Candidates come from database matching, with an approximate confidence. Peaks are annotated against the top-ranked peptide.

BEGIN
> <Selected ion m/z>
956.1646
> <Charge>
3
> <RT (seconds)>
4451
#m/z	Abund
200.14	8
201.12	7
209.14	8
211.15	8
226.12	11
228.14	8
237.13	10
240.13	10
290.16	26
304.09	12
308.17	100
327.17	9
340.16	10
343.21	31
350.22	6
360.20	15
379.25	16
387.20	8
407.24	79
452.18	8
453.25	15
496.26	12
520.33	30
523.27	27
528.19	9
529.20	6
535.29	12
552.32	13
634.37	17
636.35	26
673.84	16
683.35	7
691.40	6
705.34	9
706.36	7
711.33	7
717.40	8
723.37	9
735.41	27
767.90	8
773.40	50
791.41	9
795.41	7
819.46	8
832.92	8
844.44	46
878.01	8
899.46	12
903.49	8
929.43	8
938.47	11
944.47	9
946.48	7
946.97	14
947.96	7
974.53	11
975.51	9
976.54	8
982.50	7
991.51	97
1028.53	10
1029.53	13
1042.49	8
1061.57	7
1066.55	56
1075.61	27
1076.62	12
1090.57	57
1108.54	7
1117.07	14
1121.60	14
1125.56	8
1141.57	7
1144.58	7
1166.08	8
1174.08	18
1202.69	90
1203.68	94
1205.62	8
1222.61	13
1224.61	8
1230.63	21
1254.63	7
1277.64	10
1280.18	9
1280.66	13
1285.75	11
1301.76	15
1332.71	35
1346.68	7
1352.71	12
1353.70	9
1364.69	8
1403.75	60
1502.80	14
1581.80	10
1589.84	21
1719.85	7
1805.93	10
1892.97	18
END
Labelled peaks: 360.20: y4, 523.27: y5, 636.35: y6, 773.40: y7, 387.20: y7++, 844.44: y8, 991.51: y9, 496.26: y9++, 1090.57: y10, 1203.68: y11, 1332.71: y12, 1403.75: y13, 1502.80: y14, 1589.84: y15, 795.41: y15++, 1805.93: y17, 1892.97: y18, 946.97: y18++, 982.50: y19++, 1066.55: y21++, 1117.07: y22++, 1174.08: y23++, 1230.63: y24++, 1280.18: y25++, 899.46: y26+++, 308.17: b3, 407.24: b4, 520.33: b5, 634.37: b6, 735.41: b7, 974.53: b10, 1061.57: b11, 1277.64: b13, 1364.69: b14, 767.90: b16++, 1346.68: b27++, 938.47: y18-NH3++, 1108.54: y22-NH3++, 290.16: b3-H2O, 717.40: b7-H2O, 673.84: b14-H2O++, 723.37: b15-H2O++, 379.25: a4, 200.14: internal IN-CO, 209.14: internal HV-CO, 228.14: internal IN, 237.13: internal HV, 240.13: internal PAA, 327.17: internal PAAS, 350.22: internal IHV
Hits:
#1 GIHVINTPAASSESVAELVFAHLYGGAR: high
Mods: none; Formula: C128H200N36O39; Calculated monoisotopic mass: 2865.4773 Da; Error: -1.9 ppm; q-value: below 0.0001; Precursor neutral mass: 2865.472 Da; Residues the ladder does not order: G1-I2, P8-A9, S12-E13, G25-A27

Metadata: The sample comes from Maribacter sp. MAR_2009_72. Enzyme used for proteolysis: trypsin. Mass spectrometer Q Exactive HF, fragmentation HCD.